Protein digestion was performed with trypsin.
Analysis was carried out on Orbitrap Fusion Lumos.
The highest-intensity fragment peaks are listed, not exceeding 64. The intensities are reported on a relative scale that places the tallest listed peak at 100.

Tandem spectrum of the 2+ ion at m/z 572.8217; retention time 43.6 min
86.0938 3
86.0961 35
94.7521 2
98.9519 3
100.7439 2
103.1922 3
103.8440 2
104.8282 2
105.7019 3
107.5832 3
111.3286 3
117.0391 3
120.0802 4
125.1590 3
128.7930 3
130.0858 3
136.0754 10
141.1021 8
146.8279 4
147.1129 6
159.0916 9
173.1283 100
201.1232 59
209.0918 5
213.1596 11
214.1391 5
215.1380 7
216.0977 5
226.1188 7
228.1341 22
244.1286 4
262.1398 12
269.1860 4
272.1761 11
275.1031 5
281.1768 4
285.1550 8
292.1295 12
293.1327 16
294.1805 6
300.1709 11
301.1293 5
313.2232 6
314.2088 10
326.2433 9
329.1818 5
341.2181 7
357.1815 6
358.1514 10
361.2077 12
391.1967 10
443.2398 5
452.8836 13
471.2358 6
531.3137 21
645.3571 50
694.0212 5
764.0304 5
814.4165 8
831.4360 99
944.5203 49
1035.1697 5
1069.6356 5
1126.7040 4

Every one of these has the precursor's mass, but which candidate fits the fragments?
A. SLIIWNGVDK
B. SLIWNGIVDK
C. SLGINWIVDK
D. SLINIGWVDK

Select B (SLIWNGIVDK). b and y ions matched in the spectrum: 7 for A, 9 for B, 5 for C and 7 for D.

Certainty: 99%
Peak annotations: y1 (147.1129) | y2 (262.1398) | y3 (361.2077) | y5 (531.3137) | y6 (645.3571) | y7 (831.4360) | y8 (944.5203) | b2 (201.1232) | b3 (314.2088) | y1-NH3 (130.0858) | y2-H2O (244.1286) | y7-NH3 (814.4165) | a2 (173.1283) | internal IV (213.1596) | internal IW-CO (272.1761) | internal NGI (285.1550) | internal IW (300.1709) | internal WN (301.1293) | internal WNG (358.1514) | internal IWNG (471.2358) | immonium L/I (86.0961) | immonium W (159.0916)